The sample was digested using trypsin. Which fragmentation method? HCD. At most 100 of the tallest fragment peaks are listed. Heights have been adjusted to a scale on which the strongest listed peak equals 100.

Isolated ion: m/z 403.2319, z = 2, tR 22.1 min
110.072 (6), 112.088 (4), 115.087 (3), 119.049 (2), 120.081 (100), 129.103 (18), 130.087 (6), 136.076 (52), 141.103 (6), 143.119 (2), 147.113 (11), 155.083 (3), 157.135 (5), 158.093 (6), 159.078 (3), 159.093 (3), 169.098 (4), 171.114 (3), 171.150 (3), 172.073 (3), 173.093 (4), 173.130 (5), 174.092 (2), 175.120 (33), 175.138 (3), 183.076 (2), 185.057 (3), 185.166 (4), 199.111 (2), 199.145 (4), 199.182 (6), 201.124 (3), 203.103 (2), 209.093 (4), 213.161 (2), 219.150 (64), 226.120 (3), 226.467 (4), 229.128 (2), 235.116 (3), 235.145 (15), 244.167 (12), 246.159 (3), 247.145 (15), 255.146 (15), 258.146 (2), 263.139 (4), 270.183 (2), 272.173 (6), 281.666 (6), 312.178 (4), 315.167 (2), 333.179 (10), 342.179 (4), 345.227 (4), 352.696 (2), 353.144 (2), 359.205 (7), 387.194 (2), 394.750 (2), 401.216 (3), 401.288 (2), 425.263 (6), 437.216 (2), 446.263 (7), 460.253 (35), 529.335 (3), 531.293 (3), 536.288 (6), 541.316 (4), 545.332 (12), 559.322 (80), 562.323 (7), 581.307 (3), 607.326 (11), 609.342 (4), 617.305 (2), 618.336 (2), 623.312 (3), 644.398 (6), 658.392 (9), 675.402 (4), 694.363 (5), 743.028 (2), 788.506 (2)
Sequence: FVVTSPR (0.99)
Chemical formula: C37H60N10O10; Intensity explained: 54%; Bond coverage: 6 of 6; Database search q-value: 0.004; Peptide ends: one end was not made by the enzyme
Annotation: immonium R-NH3 = 112.088; immonium F = 120.081; y(1)-NH3 = 158.093; int(VV-CO) = 171.150; int(VT-CO) = 173.130; y(1) = 175.120; int(VV) = 199.145; int(VT) = 201.124; a(2) = 219.150; b(2) = 247.145; y(2)-NH3 = 255.146; y(2) = 272.173; y(3)-NH3 = 342.179; y(3) = 359.205; y(4) = 460.253; y(5)-H2O = 541.316; y(5) = 559.322; y(6) = 658.392